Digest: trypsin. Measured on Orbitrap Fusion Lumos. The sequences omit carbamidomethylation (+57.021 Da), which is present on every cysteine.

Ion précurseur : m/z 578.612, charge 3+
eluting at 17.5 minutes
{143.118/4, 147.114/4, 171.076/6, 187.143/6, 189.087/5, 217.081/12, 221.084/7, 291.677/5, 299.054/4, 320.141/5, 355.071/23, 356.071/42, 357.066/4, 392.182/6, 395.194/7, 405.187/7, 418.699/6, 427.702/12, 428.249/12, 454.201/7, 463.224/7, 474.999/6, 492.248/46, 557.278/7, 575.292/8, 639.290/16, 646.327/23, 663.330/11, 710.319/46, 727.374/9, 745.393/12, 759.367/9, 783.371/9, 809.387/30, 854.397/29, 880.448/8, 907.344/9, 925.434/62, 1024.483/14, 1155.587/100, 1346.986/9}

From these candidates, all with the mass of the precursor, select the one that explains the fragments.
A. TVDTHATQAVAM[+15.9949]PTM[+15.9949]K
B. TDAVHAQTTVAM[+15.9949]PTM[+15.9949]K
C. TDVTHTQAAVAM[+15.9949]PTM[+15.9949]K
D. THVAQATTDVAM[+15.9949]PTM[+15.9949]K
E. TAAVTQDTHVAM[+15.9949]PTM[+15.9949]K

Choice C (TDVTHTQAAVAM[+15.9949]PTM[+15.9949]K). Count of matched b and y ions: 11 for A, 11 for B, 15 for C, 9 for D and 9 for E.

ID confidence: 0.99
Peak annotations:
* 147.114 = y1
* 189.087 = a2
* 217.081 = b2
* 320.141 = y5^2
* 392.182 = b7^2
* 395.194 = y3
* 418.699 = b8-H2O^2
* 427.702 = b8^2
* 428.249 = y4-CH4SO
* 463.224 = b9^2
* 492.248 = y4
* 557.278 = prec-CH4SO^3
* 639.290 = y5
* 710.319 = y6
* 727.374 = y14-CH4SO^2
* 745.393 = y7-CH4SO
* 759.367 = y14^2
* 783.371 = b7
* 809.387 = y7
* 854.397 = b8
* 925.434 = b9